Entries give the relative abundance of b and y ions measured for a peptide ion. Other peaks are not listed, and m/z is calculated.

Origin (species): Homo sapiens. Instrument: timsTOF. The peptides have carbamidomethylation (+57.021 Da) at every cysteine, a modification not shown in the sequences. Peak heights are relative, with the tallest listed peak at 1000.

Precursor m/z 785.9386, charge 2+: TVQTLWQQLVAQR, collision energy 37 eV
303.178[398] [y2]
329.182[384] [b3]
374.215[758] [y3]
430.230[407] [b4]
473.283[398] [y4]
543.314[393] [b5]
586.367[384] [y5]
714.426[673] [y6]
729.393[232] [b6]
842.484[1000] [y7]
985.510[346] [b8]
1028.564[365] [y8]
1098.594[118] [b9]
1141.648[228] [y9]
1197.663[384] [b10]
1242.695[147] [y10]
1370.754[185] [y11]

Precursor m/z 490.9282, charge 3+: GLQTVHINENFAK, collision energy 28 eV
299.171[256] [b3]
365.218[496] [y3]
375.219[182] [b7(2+)]
418.219[359] [y7(2+)]
479.261[291] [y4]
486.749[932] [y8(2+)]
536.283[191] [y9(2+)]
586.807[1000] [y10(2+)]
608.304[125] [y5]
627.317[154] [b11(2+)]
636.346[282] [b6]
650.836[476] [y11(2+)]
707.378[77] [y12(2+)]
722.347[328] [y6]
749.430[185] [b7]
835.431[461] [y7]
972.490[296] [y8]
1071.558[222] [y9]

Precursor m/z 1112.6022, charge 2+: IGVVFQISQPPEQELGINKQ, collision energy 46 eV
270.181[901] [b3]
369.250[811] [b4]
389.214[1000] [y3]
502.298[409] [y4]
516.318[470] [b5]
559.320[705] [y5]
644.377[538] [b6]
672.404[530] [y6]
757.461[523] [b7]
844.493[583] [b8]
929.505[727] [y8]
972.551[326] [b9]
1155.600[697] [y10]
1252.653[682] [y11]
1295.699[348] [b12]
1467.744[235] [y13]
1665.885[250] [b15]

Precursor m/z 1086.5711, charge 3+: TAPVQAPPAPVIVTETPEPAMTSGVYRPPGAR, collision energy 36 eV
369.213[405] [b4]
497.272[190] [b5]
497.283[369] [y5]
568.309[1000] [b6]
730.377[882] [y14(2+)]
1008.994[441] [y19(2+)]
1029.573[267] [b11]
1213.131[584] [y23(2+)]
1345.702[574] [y26(2+)]
1381.215[441] [b27(2+)]
1381.221[169] [y27(2+)]
1445.250[477] [y28(2+)]

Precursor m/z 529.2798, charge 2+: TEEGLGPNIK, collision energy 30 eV
231.098[330] [b2]
360.140[252] [b3]
374.240[280] [y3]
417.162[390] [b4]
471.293[291] [y4]
528.314[734] [y5]
530.246[454] [b5]
641.398[124] [y6]
684.320[199] [b7]
698.420[1000] [y7]
827.462[776] [y8]
956.505[252] [y9]

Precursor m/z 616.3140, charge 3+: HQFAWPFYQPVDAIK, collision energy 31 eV
331.234[304] [y3]
413.193[168] [b3]
484.230[813] [b4]
642.382[596] [y6]
670.310[472] [b5]
682.356[1000] [y11(2+)]
850.915[633] [b14(2+)]
914.431[248] [b7]
933.504[298] [y8]
1077.494[428] [b8]
1080.572[578] [y9]

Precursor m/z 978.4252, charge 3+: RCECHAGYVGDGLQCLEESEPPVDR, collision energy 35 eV
567.234[606] [b9(2+)]
583.320[568] [y5]
606.212[271] [b4]
653.259[877] [b11(2+)]
681.769[1000] [b12(2+)]
712.362[471] [y6]
729.830[536] [y12(2+)]
743.271[458] [b5]
814.308[690] [b6]
882.356[361] [b15(2+)]
928.437[749] [y8]
938.898[290] [b16(2+)]
1034.393[368] [b8]
1067.941[194] [b18(2+)]
1096.002[348] [y20(2+)]
1111.457[516] [b19(2+)]
1175.978[581] [b20(2+)]
1244.547[387] [y22(2+)]
1458.653[355] [y12]

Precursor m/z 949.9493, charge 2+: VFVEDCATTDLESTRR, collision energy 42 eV
247.144[441] [b2]
519.300[647] [y4]
590.282[1000] [b5]
761.426[441] [y6]
1138.472[265] [b10]

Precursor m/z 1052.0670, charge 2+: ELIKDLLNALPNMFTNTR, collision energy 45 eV
599.340[504] [b5]
712.424[459] [b6]
769.366[1000] [y6]
883.409[284] [y7]
939.551[633] [b8]
980.462[679] [y8]
1010.588[376] [b9]
1123.672[358] [b10]

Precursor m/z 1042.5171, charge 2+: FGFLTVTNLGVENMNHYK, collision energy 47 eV
352.166[478] [b3]
447.235[611] [y3]
465.250[672] [b4]
561.278[442] [y4]
566.297[690] [b5]
665.366[788] [b6]
806.361[628] [y6]
935.404[593] [y7]
993.540[1000] [b9]
1050.562[372] [b10]
1091.494[451] [y9]
1204.578[257] [y10]
1318.621[310] [y11]
1419.669[726] [y12]

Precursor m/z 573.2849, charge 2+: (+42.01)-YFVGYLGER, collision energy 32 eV
304.162[308] [y2]
353.150[846] [b2]
361.183[294] [y3]
452.218[194] [b3]
474.267[301] [y4]
509.239[201] [b4]
637.330[294] [y5]
672.303[191] [b5]
694.352[1000] [y6]
793.420[662] [y7]
940.489[181] [y8]

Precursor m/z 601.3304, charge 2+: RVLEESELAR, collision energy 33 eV
359.240[1000] [y3]
498.303[570] [b4]
575.315[200] [y5]
704.357[496] [y6]
714.378[556] [b6]
833.400[481] [y7]
843.421[370] [b7]
946.484[696] [y8]